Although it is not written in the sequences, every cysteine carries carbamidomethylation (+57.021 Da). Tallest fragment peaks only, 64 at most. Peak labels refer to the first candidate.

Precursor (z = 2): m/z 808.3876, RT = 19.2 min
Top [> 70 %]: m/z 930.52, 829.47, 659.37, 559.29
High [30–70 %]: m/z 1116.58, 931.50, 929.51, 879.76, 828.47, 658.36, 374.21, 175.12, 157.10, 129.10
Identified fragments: y5+ (559.29), y9+ M+1 (930.52), a2+ (129.10), y6+ (658.36), b2+ (157.10), y9+ (929.51), y8+ (828.47), y3+ (374.21), y1+ (175.12)
Top hit: GVGN[Deamidated]GN[Deamidated]DATGLVANAQR, 0.75
Measured neutral mass: 1614.761 Da

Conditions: The protease used was trypsin. Note that the instrument was Orbitrap Astral.